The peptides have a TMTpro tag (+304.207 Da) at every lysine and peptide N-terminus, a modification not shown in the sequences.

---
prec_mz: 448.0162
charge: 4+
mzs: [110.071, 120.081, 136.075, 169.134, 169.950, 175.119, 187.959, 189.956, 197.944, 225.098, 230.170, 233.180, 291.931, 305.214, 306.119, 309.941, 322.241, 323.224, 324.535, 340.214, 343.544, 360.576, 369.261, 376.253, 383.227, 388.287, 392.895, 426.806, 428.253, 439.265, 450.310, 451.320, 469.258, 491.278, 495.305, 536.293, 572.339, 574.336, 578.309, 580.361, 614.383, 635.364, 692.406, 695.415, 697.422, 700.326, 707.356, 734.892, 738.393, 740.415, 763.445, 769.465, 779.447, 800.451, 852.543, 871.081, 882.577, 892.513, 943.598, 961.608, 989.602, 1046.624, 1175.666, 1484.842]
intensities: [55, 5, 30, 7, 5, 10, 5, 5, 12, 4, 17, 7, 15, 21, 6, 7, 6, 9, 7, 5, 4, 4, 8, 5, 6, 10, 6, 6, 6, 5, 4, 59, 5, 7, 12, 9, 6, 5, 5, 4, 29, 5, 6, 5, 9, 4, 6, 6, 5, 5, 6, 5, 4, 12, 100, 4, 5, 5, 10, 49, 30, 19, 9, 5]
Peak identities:
451.320,y1+ +K
614.383,y2+ +Y
800.451,y4+ +GE
469.258,y5++ +H
369.261,b1++ +K
852.543,b2+ +D
989.602,b3+ +H
495.305,b3++
1046.624,b4+ +G
1175.666,b5+ +E
961.608,a3+
110.071,imm H
136.075,imm Y
305.214,tag ion
Best match: KDHGEYK
Certainty: near certain, 99%
Monoisotopic mass: 1788.0352 Da
Mass error: +0.3 ppm
Intensity explained: 58%
Bonds covered: 6 of 6
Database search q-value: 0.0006
Protein match: Myomesin 2 (Myom2, Q14BI5)
Species: Mus musculus
Observed mass: 1788.036 Da

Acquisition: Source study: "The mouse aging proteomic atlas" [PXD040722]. Taxon: Mus musculus. Conditions of this sample: strain: C57BL/6J; genotype: wild type; mixed in run: ages 6, 15, 24 and 30 months. Proteins were digested with trypsin. Measured on Orbitrap Fusion Lumos.